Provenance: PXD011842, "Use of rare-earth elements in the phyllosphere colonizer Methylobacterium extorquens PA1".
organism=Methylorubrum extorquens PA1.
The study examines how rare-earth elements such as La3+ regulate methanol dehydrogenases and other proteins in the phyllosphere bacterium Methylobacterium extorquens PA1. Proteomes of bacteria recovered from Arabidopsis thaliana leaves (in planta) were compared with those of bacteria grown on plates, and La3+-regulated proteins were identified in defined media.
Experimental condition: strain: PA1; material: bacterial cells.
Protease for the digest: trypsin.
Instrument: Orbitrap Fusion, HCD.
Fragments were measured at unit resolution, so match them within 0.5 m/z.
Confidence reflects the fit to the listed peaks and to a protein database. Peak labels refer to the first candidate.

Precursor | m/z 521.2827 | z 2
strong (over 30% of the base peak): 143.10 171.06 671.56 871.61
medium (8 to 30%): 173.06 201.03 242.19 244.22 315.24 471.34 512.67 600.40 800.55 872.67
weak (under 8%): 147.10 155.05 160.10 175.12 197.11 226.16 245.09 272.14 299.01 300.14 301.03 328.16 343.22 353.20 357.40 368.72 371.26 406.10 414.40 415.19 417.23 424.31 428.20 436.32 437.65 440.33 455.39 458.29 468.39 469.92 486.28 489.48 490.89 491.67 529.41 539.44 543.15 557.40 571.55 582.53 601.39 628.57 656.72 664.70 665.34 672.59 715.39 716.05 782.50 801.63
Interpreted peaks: 143.10 a2, 871.61 y9, 171.06 b2, 671.56 y7, 244.22 y2, 600.40 y6, 800.55 y8, 315.24 y3, 242.19 b3, 471.34 y5, 872.67 y9 iso1, 512.67 precursor-H2O^2, 672.59 y7 iso1, 147.10 y1, 371.26 b4, 801.63 y8 iso1, 414.40 y4, 343.22 a4, 226.16 y2-H2O, 782.50 y8-H2O, 353.20 b4-H2O, 601.39 y6 iso1, 424.31 b5-H2O
Top hit: AVAEAEGVAPK (firm)
Precursor mass error: +0.6 ppm
Explained intensity: 74%
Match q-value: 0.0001
Neutral mass: 1040.551 Da
Stretches of unproven order: A1-V2